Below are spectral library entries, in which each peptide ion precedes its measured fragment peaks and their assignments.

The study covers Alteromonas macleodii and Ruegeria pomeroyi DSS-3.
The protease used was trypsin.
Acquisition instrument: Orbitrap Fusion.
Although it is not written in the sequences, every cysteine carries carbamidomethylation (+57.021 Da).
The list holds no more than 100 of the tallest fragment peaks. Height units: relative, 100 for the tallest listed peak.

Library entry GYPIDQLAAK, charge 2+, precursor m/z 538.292
```text
* 855.4916|45 "y8"
* 837.4811|1 "y8-H2O"
* 820.4388|2
* 819.4398|1
* 806.3894|3
* 768.4226|1
* 758.4390|50 "y7"
* 735.3763|2
* 727.3968|1
* 721.3726|2
* 720.3690|2
* 709.3867|5
* 692.3642|1
* 681.3892|2
* 664.3433|4
* 645.3551|88 "y6"
* 638.3496|10 "internal PIDQLA"
* 628.3328|3 "y6-NH3"
* 627.3463|1 "y6-H2O"
* 622.3073|2
* 621.3145|3
* 620.3407|2
* 612.3366|2
* 610.3547|4
* 596.3038|1
* 593.3289|1
* 567.3129|14 "internal PIDQL"
* 550.2886|2
* 549.3006|1
* 541.2982|3
* 530.3292|15 "y5"
* 525.2661|2
* 517.3101|4
* 513.3027|7 "y5-NH3"
* 512.3189|3
* 499.2508|6
* 496.2745|1
* 482.2244|2
* 481.2392|1
* 480.2430|1
* 478.2762|1
* 471.2589|1
* 470.2615|2 "internal IDQL"
* 454.2289|20 "internal PIDQ"
* 446.2722|3
* 437.2030|2
* 436.2200|1
* 429.2627|3
* 429.2094|1
* 428.2525|80 "y8++"
* 426.2346|3
* 419.7381|1 "y8-NH3++"
* 419.2438|1 "y8-H2O++"
* 411.1866|3
* 402.2708|11 "y4"
* 397.2068|2
* 386.1687|1
* 385.1715|2
* 384.2235|1 "internal QLAA"
* 383.1919|1
* 375.2346|1
* 367.1984|1
* 357.1759|19 "internal IDQ"
* 347.1817|1
* 343.1965|5
* 340.1483|1
* 339.1656|1
* 329.1810|1
* 326.1704|19 "internal PID"
* 325.2237|1
* 318.1444|3 "b3"
* 313.1867|3 "internal QLA"
* 312.1541|1
* 296.1589|2
* 289.1864|17 "y3"
* 276.1665|1
* 254.1494|2
* 251.1500|1
* 244.0923|15 "internal DQ"
* 242.1495|2 "internal QL"
* 229.1174|1 "internal ID"
* 226.0811|1
* 221.0916|9 "b2"
* 218.1495|15 "y2"
* 211.1437|18 "internal PI"
* 201.1231|2 "y2-NH3"
* 200.1389|3 "y2-H2O"
* 197.1277|1
* 193.1665|1
* 193.0968|100 "a2"
* 185.1282|1 "internal LA"
* 183.1489|78 "internal PI-CO"
* 175.1186|3
* 155.0813|3
```
Match probability: 99%

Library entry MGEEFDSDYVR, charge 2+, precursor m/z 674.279
```text
* 1216.5098|77 "y10"
* 1198.4984|6 "y10-H2O"
* 1180.4736|2
* 1160.4749|9
* 1159.4934|17 "y9"
* 1141.4655|4
* 1117.6077|2
* 1104.5712|11
* 1103.5680|2
* 1085.5214|2
* 1034.5212|5
* 1033.5327|13
* 1032.5415|11
* 1030.4465|63 "y8"
* 1017.5192|5
* 1012.4360|15 "y8-H2O"
* 962.4960|15
* 961.4886|13
* 947.4692|7
* 945.4698|19
* 904.4703|4
* 901.4029|100 "y7"
* 888.4821|4
* 840.3869|7
* 839.3881|5
* 806.4042|11
* 805.4025|10
* 754.3339|98 "y6"
* 736.3195|7 "y6-H2O"
* 686.2746|4
* 664.8174|5
* 656.4184|3
* 655.4156|3
* 639.3077|91 "y5"
* 621.2925|2 "y5-H2O"
* 576.1931|2
* 573.1920|2
* 552.2771|18 "y4"
* 481.1565|5 "internal DSDY"
* 473.2398|9
* 460.2865|7
* 447.1535|15 "b4"
* 444.1554|2
* 437.2497|59 "y3"
* 429.1428|4 "b4-H2O"
* 420.2224|2 "y3-NH3"
* 420.1585|5
* 419.1574|5 "a4"
* 393.1440|2
* 392.1491|2
* 388.1502|2
* 384.1693|4
* 384.1216|4
* 374.1348|5
* 366.1298|2 "internal SDY"
* 339.2019|3
* 318.1118|56 "b3"
* 316.1472|2
* 316.1134|32 "internal GEE"
* 313.1864|7
* 311.1720|6
* 298.1024|6 "internal GEE-H2O"
* 290.1158|6 "a3"
* 289.0944|10
* 285.1896|2
* 285.1556|2
* 277.1179|4 "internal EF"
* 274.1866|12 "y2"
* 272.0690|9
* 271.0850|7
* 270.1075|6
* 263.1022|8 "internal FD"
* 260.1043|6
* 259.0894|18
* 257.1606|7 "y2-NH3"
* 249.1226|2 "internal EF-CO"
* 242.1494|15
* 242.1127|4
* 241.0817|13
* 235.1434|3
* 235.1075|5 "internal FD-CO"
* 232.1111|6
* 231.1159|3
* 231.0966|7
* 229.1180|10
* 226.1177|2
* 214.1182|6
* 213.0860|4
* 201.1230|16
* 197.1284|9
* 189.0688|64 "b2"
* 187.0709|37 "internal GE"
* 183.1125|2
* 175.1187|44 "y1"
* 171.1119|7
* 170.0441|3
* 161.0738|16 "a2"
* 159.0765|13 "internal GE-CO"
* 158.0920|5 "y1-NH3"
* 157.1333|2
```
Match probability: 99%

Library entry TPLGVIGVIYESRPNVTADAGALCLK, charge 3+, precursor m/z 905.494
```text
* 1865.9182|8
* 1828.9655|7
* 1714.8746|12
* 1671.8657|8
* 1601.8066|9
* 1516.7789|11
* 1515.7773|11
* 1423.7791|8
* 1422.7483|15
* 1421.7604|11
* 1403.7170|18
* 1402.7090|12
* 1329.6764|20 "y13"
* 1292.6031|9
* 1291.6146|8
* 1283.6354|9
* 1259.1750|23
* 1258.6984|36
* 1202.1418|39 "y23++"
* 1193.6302|9 "y23-NH3++"
* 1173.6254|18 "y22++"
* 1163.5507|9
* 1145.6152|51
* 1129.5873|8
* 1124.0929|82 "y21++"
* 1117.5638|24
* 1115.5917|8 "y21-NH3++"
* 1067.5464|100 "y20++"
* 1064.4695|13
* 1044.5657|34
* 1039.0428|21 "y19++"
* 989.5112|42 "y18++"
* 951.4247|8
* 950.4380|8
* 933.4629|26 "y17++ isotope"
* 932.9629|18 "y17++"
* 929.5424|31
* 918.4890|8
* 847.4246|10 "y8"
* 842.5131|18
* 805.4238|9
* 786.9095|21 "y15++"
* 755.4798|22
* 737.4630|7 "b8"
* 732.4068|38 "y7"
* 668.4468|14
* 661.3718|13 "y6"
* 582.2733|9
* 581.3649|18 "b6"
* 563.3563|12 "b6-H2O"
* 555.3623|36
* 553.3721|11 "a6"
* 537.3403|8 "internal PLGVIG"
* 533.3116|22 "y4"
* 480.3177|11 "internal PLGVI"
* 468.2814|67 "b5"
* 456.2924|29
* 450.2717|30 "b5-H2O"
* 440.2866|58 "a5"
* 426.2716|8
* 420.2268|46 "y3"
* 396.2629|10
* 369.2122|74 "b4"
* 367.2340|38 "internal PLGV"
* 351.2033|11 "b4-H2O"
* 343.2082|55
* 341.2185|11 "a4"
* 339.2386|30
* 327.2031|8 "internal GVIG"
* 313.1902|8
* 312.1909|35 "b3"
* 311.1705|8 "internal PNV"
* 301.1877|8
* 298.2122|19
* 294.1810|18 "b3-H2O"
* 277.1547|8 "internal IY"
* 274.1223|8 "internal LC"
* 272.1714|46
* 270.1807|28 "internal LGV"
* 268.1651|32 "internal PLG"
* 260.1966|18 "y2"
* 255.1461|10
* 250.1566|8
* 249.1597|8 "internal IY-CO"
* 246.1273|9 "internal LC-CO"
* 242.1863|10 "y2-H2O"
* 228.1340|10
* 225.1593|7
* 217.1365|9
* 213.1599|9 "internal VI"
* 211.1439|25 "internal PL"
* 199.1075|38 "b2"
* 197.1281|14
* 185.1651|9 "internal VI-CO"
* 185.1282|28 "internal AL"
* 183.1492|28 "internal PL-CO"
* 175.1187|23
* 171.1126|55 "a2"
* 169.1336|11
* 157.1336|10 "internal AL-CO"
```
Match probability: 90%

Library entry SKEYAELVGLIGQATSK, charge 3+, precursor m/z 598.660
```text
* 1178.5602|3
* 1091.5847|10 "b10 isotope"
* 1090.5840|10 "b10"
* 977.4866|25 "b9"
* 951.4612|3
* 920.4651|4 "b8"
* 878.4257|6
* 874.4990|36 "y9"
* 821.4026|31 "b7"
* 817.4835|9 "y8"
* 806.9062|44
* 803.4042|3 "b7-H2O"
* 798.3969|7
* 788.4011|3
* 786.3647|2
* 775.3794|6
* 762.3669|3
* 755.3647|4
* 750.3628|55
* 741.3511|6
* 736.3424|6
* 728.3511|7
* 720.3339|3
* 708.3170|17 "b6"
* 704.3943|46 "y7"
* 699.8376|23
* 692.3651|3
* 691.3202|2
* 686.3807|4 "y7-H2O"
* 664.3210|14
* 628.8013|4
* 621.2889|2
* 606.2747|2
* 591.3088|100 "y6"
* 579.2778|4 "b5"
* 574.2894|3 "y6-NH3"
* 573.2982|7 "y6-H2O"
* 572.2654|3
* 534.2855|8 "y5"
* 517.2668|3 "y5-NH3"
* 493.1905|2 "internal EYAE"
* 484.3214|7
* 456.2073|3
* 430.2746|3
* 425.2199|3
* 406.2306|18 "y4"
* 397.2083|6
* 388.2200|3 "y4-H2O"
* 385.2553|3
* 371.1201|3
* 364.1508|2 "internal EYA"
* 358.1702|3 "internal GQAT"
* 352.6995|4 "y7++"
* 345.1773|6 "b3"
* 340.1569|3
* 335.1908|18 "y3"
* 335.1524|3
* 327.1664|3 "b3-H2O"
* 322.1877|17
* 304.0947|2
* 299.1713|7 "internal IGQ"
* 294.1815|7
* 272.1722|3
* 270.1806|3 "internal LVG"
* 257.1235|4 "internal GQA"
* 255.1454|2
* 245.0747|2
* 243.1334|3 "internal EL"
* 240.1344|2
* 235.1080|2 "internal YA"
* 234.1448|14 "y2"
* 229.1175|3
* 217.0824|2
* 216.1338|8 "b2"
* 215.1390|9 "internal EL-CO"
* 213.1588|4 "internal LV"
* 201.1231|7
* 201.0866|7 "internal AE"
* 200.1026|7 "internal QA"
* 199.1801|6
* 199.0711|6
* 197.1281|9
* 187.1434|6
* 186.0871|8 "internal GQ"
* 185.1649|8 "internal LV-CO"
* 185.1283|18
* 183.1488|3
* 181.0600|2
* 175.1192|21
* 173.1284|2
* 173.0918|6 "b3++"
* 171.1124|9 "internal GL"
* 171.0755|3
* 169.1334|3
* 169.0966|3
* 169.0605|3
* 159.0914|6
* 158.0922|3 "internal GQ-CO"
* 157.1333|30
* 155.0813|2
```
Match probability: 99%

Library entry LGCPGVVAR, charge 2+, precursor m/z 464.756
```text
* 815.4188|17 "y8"
* 813.4587|2
* 798.3884|1 "y8-NH3"
* 763.3935|8
* 762.3924|3
* 758.3954|5 "y7"
* 745.3826|5
* 742.3799|1
* 706.3727|3
* 705.3689|1
* 700.3727|18
* 674.3410|1
* 633.2922|1
* 613.3401|2
* 598.3666|100 "y6"
* 581.3441|4 "y6-NH3"
* 548.3024|1
* 547.3010|1
* 538.3345|1
* 501.3139|18 "y5"
* 499.3001|2
* 456.2575|1
* 444.2931|4 "y4"
* 424.2542|1 "internal PGVVA"
* 400.2303|12
* 396.2611|1
* 383.2010|3
* 379.7024|6 "y7++"
* 370.6967|5
* 353.2181|4 "internal PGVV"
* 345.2243|8 "y3"
* 331.1431|15 "b3"
* 328.1991|1 "y3-NH3"
* 325.2229|3
* 315.1101|2 "internal GCP"
* 303.1480|8 "a3"
* 299.6870|14 "y6++"
* 286.1512|1
* 267.1072|1
* 254.1495|7 "internal PGV"
* 251.1207|1
* 246.1556|4 "y2"
* 241.0635|2
* 240.1344|3
* 230.0960|1
* 229.1298|2 "y2-NH3"
* 227.1755|3
* 226.1548|2
* 221.0910|1
* 218.0590|2 "internal GC"
* 213.0687|2
* 211.1434|1
* 202.0821|3
* 201.0327|1
* 199.1804|9
* 195.0880|1
* 193.0969|1
* 190.0644|2 "internal GC-CO"
* 188.1392|8
* 185.1282|2
* 183.1493|2
* 183.1126|1
* 175.1188|14 "y1"
* 171.1127|8 "b2"
* 158.0922|2 "y1-NH3"
* 157.1334|4
* 155.0814|4 "internal PG"
```
Match probability: 99%

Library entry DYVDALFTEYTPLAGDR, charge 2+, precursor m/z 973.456
```text
* 1705.7156|6
* 1703.7399|27
* 1702.7327|20
* 1568.7682|19 "y14"
* 1555.6642|16
* 1453.7352|14 "y13"
* 1440.6432|17
* 1382.6927|36 "y12"
* 1309.5997|41
* 1291.5981|4
* 1269.6090|100 "y11"
* 1251.6049|9 "y11-H2O"
* 1222.5668|31
* 1151.5330|30
* 1144.0779|9
* 1133.5204|6
* 1122.5406|80 "y10"
* 1104.5312|6 "y10-H2O"
* 1100.5642|20
* 1078.5142|4
* 1022.4921|46
* 1021.4951|33 "y9"
* 1003.4872|6 "y9-H2O"
* 970.4632|5
* 923.9650|6
* 921.4363|15
* 907.4035|4
* 892.4496|45 "y8"
* 824.3805|4 "b7"
* 806.4146|37
* 735.3765|17
* 729.3882|29 "y7"
* 685.3606|4
* 678.3288|5
* 677.3129|15 "b6"
* 649.3146|5 "a6"
* 632.2885|5
* 628.3406|54 "y6"
* 611.3120|8 "y6-NH3"
* 586.3656|4
* 579.2905|21
* 578.2455|8
* 564.2285|29 "b5"
* 562.2746|6
* 561.2581|4
* 559.2871|4
* 550.7857|4
* 542.2684|4
* 536.2354|7 "a5"
* 508.2509|8
* 504.2475|11
* 493.1934|16 "b4"
* 491.2254|4
* 477.1997|7
* 475.1827|3 "b4-H2O"
* 465.1609|14
* 449.2025|4 "internal YVDA"
* 447.2239|4 "internal DALF"
* 437.1661|5
* 429.1754|5
* 418.2029|12 "y4"
* 415.1804|8
* 404.1807|8
* 401.1702|4
* 394.1436|4
* 391.1602|11
* 389.2167|4
* 378.1658|20 "b3"
* 374.1326|7
* 373.1493|4
* 361.1835|12
* 360.1557|5 "b3-H2O"
* 350.1327|4
* 347.1649|17 "y3"
* 305.1113|6
* 302.0979|9
* 300.1542|12 "internal DAL"
* 286.1406|11 "internal VDA"
* 280.1651|6
* 279.0970|47 "b2"
* 263.1384|6 "internal YV"
* 263.1031|11
* 251.1020|52 "a2"
* 246.1557|81
* 242.1495|72
* 235.1438|6 "internal YV-CO"
* 231.1132|4
* 227.1026|4
* 225.1229|17
* 219.0797|4
* 215.1024|5 "internal VD"
* 214.1542|4
* 213.0865|4
* 208.0966|6
* 197.1277|4
* 187.0712|6 "internal DA"
* 185.1281|4 "internal AL"
* 175.1187|40 "y1"
* 159.0762|4 "internal DA-CO"
* 158.0924|4 "y1-NH3"
```
Match probability: 90%